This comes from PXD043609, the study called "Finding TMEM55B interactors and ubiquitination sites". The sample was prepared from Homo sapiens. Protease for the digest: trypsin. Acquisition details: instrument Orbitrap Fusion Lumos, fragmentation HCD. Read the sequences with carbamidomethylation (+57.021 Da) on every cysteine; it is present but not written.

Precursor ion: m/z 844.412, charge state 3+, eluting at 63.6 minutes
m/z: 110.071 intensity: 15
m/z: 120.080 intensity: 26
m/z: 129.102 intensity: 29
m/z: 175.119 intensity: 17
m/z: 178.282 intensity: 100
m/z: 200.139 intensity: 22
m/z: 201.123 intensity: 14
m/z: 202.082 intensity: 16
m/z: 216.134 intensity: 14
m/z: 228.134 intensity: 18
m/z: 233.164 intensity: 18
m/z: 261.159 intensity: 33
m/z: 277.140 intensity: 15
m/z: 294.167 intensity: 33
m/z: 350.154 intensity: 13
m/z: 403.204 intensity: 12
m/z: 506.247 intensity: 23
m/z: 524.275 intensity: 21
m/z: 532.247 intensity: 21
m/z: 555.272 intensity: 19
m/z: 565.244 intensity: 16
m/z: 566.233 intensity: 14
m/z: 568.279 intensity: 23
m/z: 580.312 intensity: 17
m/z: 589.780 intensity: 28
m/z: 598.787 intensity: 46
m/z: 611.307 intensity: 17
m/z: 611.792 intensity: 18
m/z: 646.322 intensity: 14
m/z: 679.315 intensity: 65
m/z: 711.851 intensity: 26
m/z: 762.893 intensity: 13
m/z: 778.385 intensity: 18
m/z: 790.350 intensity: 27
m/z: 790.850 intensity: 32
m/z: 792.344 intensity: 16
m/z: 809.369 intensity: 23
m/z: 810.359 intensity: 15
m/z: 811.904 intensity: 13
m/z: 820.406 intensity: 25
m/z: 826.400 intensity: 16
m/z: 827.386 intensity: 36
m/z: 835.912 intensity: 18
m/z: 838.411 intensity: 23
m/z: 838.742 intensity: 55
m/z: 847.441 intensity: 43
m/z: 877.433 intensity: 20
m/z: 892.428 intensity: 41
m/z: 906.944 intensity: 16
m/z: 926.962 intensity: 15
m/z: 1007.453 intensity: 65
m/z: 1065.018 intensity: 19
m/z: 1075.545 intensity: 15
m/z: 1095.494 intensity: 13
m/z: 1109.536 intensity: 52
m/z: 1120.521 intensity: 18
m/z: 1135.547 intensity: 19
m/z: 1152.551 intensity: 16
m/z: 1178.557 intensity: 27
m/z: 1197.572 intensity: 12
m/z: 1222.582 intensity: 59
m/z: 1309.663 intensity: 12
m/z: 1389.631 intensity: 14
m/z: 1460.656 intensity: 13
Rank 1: HRPDLLDFDSLSKDNVFENNR
ID confidence: 0.99
PTMs: none; Chemical formula: C109H167N33O37; Calculated mass: 2530.2201 Da; From protein: MICAL-like protein 1 (MICALL1, Q8N3F8); Protein positions: 44-64; Order not fixed by the main ion series: H1-R2, P3-D4, L5-D7, F8-D9
Fragment matches:
1007.453,y8
679.315,y5
1222.582,y10
838.742,parent-NH3^3
1109.536,b9
598.787,b10^2
847.441,b7
892.428,y7
294.167,b2
589.780,b10-H2O^2
1178.557,b10-H2O
711.851,y12^2
120.080,immonium F
820.406,b14^2
568.279,y9^2
838.411,parent-H2O^3
506.247,b4
532.247,y4
877.433,b15^2
1135.547,y9
555.272,b9^2
1065.018,b18^2
778.385,y6
611.792,y10^2
175.119,y1
926.962,b16^2
110.071,immonium H
277.140,b2-NH3
216.134,internal-SK
201.123,internal-SL
646.322,b11-H2O^2
762.893,b13^2
403.204,y3
1309.663,b11